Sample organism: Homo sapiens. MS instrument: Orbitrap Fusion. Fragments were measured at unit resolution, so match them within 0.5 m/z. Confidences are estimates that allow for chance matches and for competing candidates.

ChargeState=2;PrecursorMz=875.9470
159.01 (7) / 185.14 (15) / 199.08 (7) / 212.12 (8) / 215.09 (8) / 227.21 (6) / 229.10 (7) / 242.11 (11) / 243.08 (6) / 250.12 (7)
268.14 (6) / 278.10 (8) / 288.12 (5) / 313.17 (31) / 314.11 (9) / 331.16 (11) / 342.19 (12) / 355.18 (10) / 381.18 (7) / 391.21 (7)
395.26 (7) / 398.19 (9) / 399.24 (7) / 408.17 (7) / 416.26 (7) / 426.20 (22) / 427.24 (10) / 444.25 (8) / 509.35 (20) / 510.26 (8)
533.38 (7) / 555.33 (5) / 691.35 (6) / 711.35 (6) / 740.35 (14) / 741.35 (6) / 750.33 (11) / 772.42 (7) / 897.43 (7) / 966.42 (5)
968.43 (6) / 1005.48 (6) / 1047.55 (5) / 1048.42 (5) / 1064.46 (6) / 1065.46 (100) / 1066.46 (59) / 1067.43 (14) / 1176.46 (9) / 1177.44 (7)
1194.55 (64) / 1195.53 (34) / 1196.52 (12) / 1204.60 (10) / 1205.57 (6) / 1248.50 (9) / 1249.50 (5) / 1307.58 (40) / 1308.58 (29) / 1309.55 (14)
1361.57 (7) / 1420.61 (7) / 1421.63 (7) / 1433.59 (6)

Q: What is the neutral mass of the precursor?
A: From (m/z − 1.00728) × 2 we get 1749.879 Da.

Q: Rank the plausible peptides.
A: ASATIIEPAGESDNPLR[Label:13C(6)15N(4)] (99%)

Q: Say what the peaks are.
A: y10 = 1065.46; y11 = 1194.55; y10 isotope = 1066.46; y12 = 1307.58; y11 isotope = 1195.53; b4-H2O = 313.17; y12 isotope = 1308.58; b5-H2O = 426.20; y4 = 509.35; y1 = 185.14; b4 = 331.16; y11-H2O = 1176.46; y4 isotope = 510.26; b5 = 444.25; b3-H2O = 212.12; y8 = 897.43; y13 = 1420.61; a5 = 416.26; y10++ = 533.38; y3 = 395.26; b2 = 159.01; y13 isotope = 1421.63; y9 = 968.43; y6 = 711.35; y10-NH3 = 1048.42; y10-H2O = 1047.55

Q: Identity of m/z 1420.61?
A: The peak at m/z 1420.61 belongs to y13, i.e. the last 13 residues (IIEPAGESDNPLR), charge 1+.

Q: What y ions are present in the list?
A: y1, y3, y4, y6, y8, y9, y10, y11, y12 and y13.

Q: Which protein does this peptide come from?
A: Integrator complex subunit 4 (INTS4, Q96HW7), residues 820 to 836.

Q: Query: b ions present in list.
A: b2, b4 and b5.